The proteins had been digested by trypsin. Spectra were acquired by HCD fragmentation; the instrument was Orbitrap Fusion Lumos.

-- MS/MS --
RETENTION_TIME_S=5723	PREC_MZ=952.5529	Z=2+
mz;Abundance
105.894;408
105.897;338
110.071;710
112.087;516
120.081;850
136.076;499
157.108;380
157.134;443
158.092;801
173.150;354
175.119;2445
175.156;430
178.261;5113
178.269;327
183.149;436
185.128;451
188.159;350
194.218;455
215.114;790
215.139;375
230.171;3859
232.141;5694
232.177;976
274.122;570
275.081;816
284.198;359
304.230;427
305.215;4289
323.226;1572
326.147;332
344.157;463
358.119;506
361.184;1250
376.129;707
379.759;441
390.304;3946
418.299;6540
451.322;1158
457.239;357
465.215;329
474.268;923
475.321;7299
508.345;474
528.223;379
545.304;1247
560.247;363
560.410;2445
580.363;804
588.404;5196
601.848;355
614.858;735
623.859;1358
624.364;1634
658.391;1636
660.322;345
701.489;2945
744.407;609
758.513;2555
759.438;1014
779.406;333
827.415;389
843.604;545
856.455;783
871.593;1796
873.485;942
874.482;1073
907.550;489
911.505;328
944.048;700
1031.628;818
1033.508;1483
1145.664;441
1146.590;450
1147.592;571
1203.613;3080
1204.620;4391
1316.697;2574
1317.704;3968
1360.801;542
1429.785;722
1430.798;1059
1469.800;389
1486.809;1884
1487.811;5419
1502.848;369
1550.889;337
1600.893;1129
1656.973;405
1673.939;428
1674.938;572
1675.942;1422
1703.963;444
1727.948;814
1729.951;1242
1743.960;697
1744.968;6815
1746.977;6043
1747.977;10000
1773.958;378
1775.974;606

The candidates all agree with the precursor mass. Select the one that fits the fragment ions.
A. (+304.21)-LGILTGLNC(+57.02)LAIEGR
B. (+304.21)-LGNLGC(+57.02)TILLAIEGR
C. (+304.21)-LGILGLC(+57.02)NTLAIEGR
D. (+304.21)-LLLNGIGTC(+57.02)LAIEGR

(C)
Matches (b and y ions) = 15 for A, 11 for B, 22 for C and 11 for D.

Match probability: 0.99
Peak assignments: 112.09 immonium R-NH3, 157.11 y1-H2O, 157.13 int LA-CO, 158.09 y1-NH3, 175.12 y1, 185.13 int LA, 215.11 y2-NH3, 215.14 int TL, 232.14 y2, 274.12 int LC(+57.02), 275.08 int C(+57.02)N, 284.20 int GIL, 305.22 intact tag, 344.16 y3-NH3, 358.12 int C(+57.02)NT-H2O, 361.18 y3, 376.13 int C(+57.02)NT, 390.30 a1, 418.30 b1, 457.24 y4-NH3, 474.27 y4, 475.32 b2, 545.30 y5, 560.41 a3, 588.40 b3, 658.39 y6, 701.49 b4, 758.51 b5, 759.44 y7, 843.60 a6, 856.46 y8-NH3, 871.59 b6, 873.49 y8, 944.05 parent-NH3++, 1031.63 b7, 1033.51 y9, 1145.66 b8, 1146.59 y10, 1147.59 y10 M+1, 1203.61 y11, 1204.62 y11 M+1, 1316.70 y12, 1317.70 y12 M+1, 1429.79 y13, 1430.80 y13 M+1, 1486.81 y14